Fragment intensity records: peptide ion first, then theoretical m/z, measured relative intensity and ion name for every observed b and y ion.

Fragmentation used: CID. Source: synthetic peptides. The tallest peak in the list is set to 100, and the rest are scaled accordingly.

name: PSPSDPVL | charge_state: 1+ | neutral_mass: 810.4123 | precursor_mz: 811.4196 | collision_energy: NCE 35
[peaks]
(282.145, 8.0)[b3] (328.223, 15.0)[y3] (369.177, 3.0)[b4] (443.250, 5.0)[y4]
(484.204, 100.0)[b5] (581.257, 2.0)[b6] (627.335, 53.0)[y6] (680.325, 49.0)[b7]
(714.367, 2.0)[y7]
$$$$

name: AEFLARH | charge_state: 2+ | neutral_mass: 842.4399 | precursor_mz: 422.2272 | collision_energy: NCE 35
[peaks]
(156.077, 43.0)[y1] (201.087, 35.0)[b2] (248.653, 2.0)[y4^2+] (312.178, 12.0)[y2]
(322.187, 100.0)[y5^2+] (344.692, 2.0)[b6^2+] (348.155, 29.0)[b3] (383.215, 66.0)[y3]
(386.709, 16.0)[y6^2+] (461.239, 5.0)[b4] (496.299, 48.0)[y4] (532.277, 6.0)[b5]
(643.367, 80.0)[y5] (688.378, 46.0)[b6]
$$$$

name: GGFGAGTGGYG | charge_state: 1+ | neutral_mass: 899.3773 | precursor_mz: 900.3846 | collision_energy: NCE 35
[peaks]
(390.177, 3.6)[b5] (454.193, 7.1)[y5] (511.215, 28.6)[y6] (548.246, 7.1)[b7]
(582.252, 17.9)[y7] (605.268, 7.1)[b8] (639.273, 35.7)[y8] (662.289, 7.1)[b9]
(786.342, 25.0)[y9] (825.353, 100.0)[b10]
$$$$

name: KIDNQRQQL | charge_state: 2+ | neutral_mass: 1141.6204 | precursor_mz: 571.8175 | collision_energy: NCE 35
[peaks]
(242.186, 9.0)[b2] (260.160, 3.0)[y2] (357.213, 27.0)[b3] (378.212, 4.0)[b6^2+]
(388.219, 1.0)[y3] (393.714, 2.0)[y6^2+] (442.241, 21.0)[b7^2+] (451.228, 13.0)[y7^2+]
(471.256, 8.0)[b4] (506.270, 35.0)[b8^2+] (507.770, 14.0)[y8^2+] (544.320, 28.0)[y4]
(599.315, 8.0)[b5] (672.379, 15.0)[y5] (755.416, 12.0)[b6] (786.422, 80.0)[y6]
(883.474, 15.0)[b7] (901.449, 100.0)[y7] (1014.533, 48.0)[y8]
$$$$

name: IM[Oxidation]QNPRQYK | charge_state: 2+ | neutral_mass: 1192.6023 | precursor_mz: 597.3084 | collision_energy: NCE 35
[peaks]
(261.127, 25.0)[b2] (310.176, 10.4)[y2] (389.185, 10.4)[b3] (403.219, 4.2)[y6^2+]
(438.235, 16.7)[y3] (442.724, 31.2)[b7^2+] (467.249, 43.8)[y7^2+] (503.228, 35.4)[b4]
(524.256, 45.8)[b8^2+] (540.766, 93.8)[y8^2+] (691.389, 100.0)[y5] (756.382, 29.2)[b6]
(805.432, 62.5)[y6] (884.441, 35.4)[b7] (933.490, 87.5)[y7] (1047.504, 52.1)[b8]
$$$$

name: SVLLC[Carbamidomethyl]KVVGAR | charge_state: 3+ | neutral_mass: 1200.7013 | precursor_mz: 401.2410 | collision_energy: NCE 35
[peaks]
(175.119, 1.0)[y1] (187.108, 13.0)[b2] (201.627, 2.0)[y4^2+] (300.192, 3.0)[b3]
(303.178, 10.0)[y3] (351.204, 2.0)[b6^2+] (395.224, 6.0)[y7^2+] (413.276, 1.0)[b4]
(450.273, 6.0)[b8^2+] (451.766, 14.0)[y8^2+] (508.308, 100.0)[y9^2+] (800.470, 2.0)[b7]
$$$$

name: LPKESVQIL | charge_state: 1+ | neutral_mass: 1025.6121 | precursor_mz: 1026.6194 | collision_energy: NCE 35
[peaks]
(339.239, 1.0)[b3] (468.282, 4.0)[b4] (555.314, 3.0)[b5] (654.382, 21.0)[b6]
(782.441, 32.0)[b7] (816.483, 22.0)[y7] (895.525, 100.0)[b8] (913.535, 5.0)[y8]
$$$$

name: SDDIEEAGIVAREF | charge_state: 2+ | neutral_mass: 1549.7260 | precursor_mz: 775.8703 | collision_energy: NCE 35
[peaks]
(295.129, 5.0)[y2] (318.093, 7.0)[b3] (396.224, 2.0)[y7^2+] (431.177, 9.0)[b4]
(431.743, 2.0)[y8^2+] (451.230, 37.0)[y3] (496.264, 2.0)[y9^2+] (522.267, 70.0)[y4]
(560.220, 7.0)[b5] (617.327, 4.0)[y11^2+] (621.336, 96.0)[y5] (628.810, 30.0)[b12^2+]
(674.841, 19.0)[y12^2+] (689.262, 15.0)[b6] (693.331, 100.0)[b13^2+] (732.354, 7.0)[y13^2+]
(734.420, 22.0)[y6] (760.300, 24.0)[b7] (791.441, 56.0)[y7] (817.321, 18.0)[b8]
(862.478, 25.0)[y8] (930.405, 59.0)[b9] (991.521, 21.0)[y9] (1029.474, 42.0)[b10]
(1100.511, 27.0)[b11] (1120.563, 23.0)[y10] (1233.647, 2.0)[y11] (1256.612, 34.0)[b12]
(1348.674, 2.0)[y12] (1385.654, 5.0)[b13]
$$$$

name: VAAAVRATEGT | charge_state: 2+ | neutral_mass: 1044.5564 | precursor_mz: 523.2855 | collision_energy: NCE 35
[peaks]
(171.113, 21.0)[b2] (177.087, 16.0)[y2] (242.150, 22.0)[b3] (284.682, 1.0)[b6^2+]
(306.130, 24.0)[y3] (313.187, 36.0)[b4] (367.196, 4.0)[y7^2+] (370.724, 3.0)[b8^2+]
(402.714, 2.0)[y8^2+] (407.177, 12.0)[y4] (412.255, 38.0)[b5] (435.246, 33.0)[b9^2+]
(438.233, 32.0)[y9^2+] (463.756, 77.0)[b10^2+] (473.751, 7.0)[y10^2+] (478.214, 19.0)[y5]
(568.357, 34.0)[b6] (634.315, 65.0)[y6] (639.394, 22.0)[b7] (733.384, 59.0)[y7]
(740.441, 87.0)[b8] (804.421, 34.0)[y8] (869.484, 100.0)[b9] (875.458, 85.0)[y9]
(926.505, 22.0)[b10] (946.495, 8.0)[y10]
$$$$

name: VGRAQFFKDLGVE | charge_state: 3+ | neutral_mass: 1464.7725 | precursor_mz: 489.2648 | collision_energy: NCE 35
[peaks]
(148.060, 4.0)[y1] (247.129, 1.0)[y2] (404.216, 3.0)[y7^2+] (467.767, 3.0)[b8^2+]
(477.750, 2.0)[y8^2+] (512.294, 2.0)[b5] (581.822, 4.0)[b10^2+] (610.333, 11.0)[b11^2+]
(660.356, 100.0)[y6] (683.859, 3.0)[y12^2+] (806.431, 3.0)[b7] (807.425, 4.0)[y7]
$$$$

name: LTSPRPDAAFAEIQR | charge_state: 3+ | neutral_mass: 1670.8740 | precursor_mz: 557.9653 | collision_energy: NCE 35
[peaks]
(175.119, 1.0)[y1] (215.139, 6.0)[b2] (303.178, 5.0)[y2] (308.674, 4.0)[y5^2+]
(382.208, 15.0)[y6^2+] (416.262, 12.0)[y3] (417.727, 3.0)[y7^2+] (455.243, 8.0)[b9^2+]
(510.759, 5.0)[y9^2+] (528.777, 20.0)[b10^2+] (545.304, 18.0)[y4] (564.296, 7.0)[b11^2+]
(616.341, 21.0)[y5] (628.817, 16.0)[b12^2+] (685.862, 18.0)[y12^2+] (729.378, 100.0)[y13^2+]
(749.388, 8.0)[b14^2+] (763.410, 9.0)[y6] (779.902, 10.0)[y14^2+] (838.442, 2.0)[b8]
(909.479, 9.0)[b9] (1056.547, 2.0)[b10]
$$$$

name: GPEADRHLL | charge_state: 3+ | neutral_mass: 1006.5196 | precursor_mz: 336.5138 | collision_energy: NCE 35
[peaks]
(132.102, 5.0)[y1] (155.081, 14.0)[b2] (245.186, 6.0)[y2] (269.677, 9.0)[y4^2+]
(284.124, 2.0)[b3] (313.648, 2.0)[b6^2+] (327.190, 5.0)[y5^2+] (362.709, 20.0)[y6^2+]
(382.245, 15.0)[y3] (427.230, 100.0)[y7^2+] (438.720, 32.0)[b8^2+] (470.188, 2.0)[b5]
(475.756, 11.0)[y8^2+]
$$$$

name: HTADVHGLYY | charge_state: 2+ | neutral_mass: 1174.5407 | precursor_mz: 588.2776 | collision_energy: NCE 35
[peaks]
(182.081, 2.0)[y1] (239.114, 9.0)[b2] (331.156, 7.0)[b6^2+] (345.145, 36.0)[y2]
(359.667, 38.0)[b7^2+] (416.209, 63.0)[b8^2+] (425.178, 21.0)[b4] (458.229, 1.0)[y3]
(497.741, 100.0)[b9^2+] (515.250, 3.0)[y4] (524.246, 8.0)[b5] (652.309, 6.0)[y5]
(661.305, 18.0)[b6] (718.327, 6.0)[b7] (751.377, 18.0)[y6] (831.411, 33.0)[b8]
(866.404, 2.0)[y7] (937.441, 13.0)[y8] (994.474, 2.0)[b9] (1038.489, 10.0)[y9]
$$$$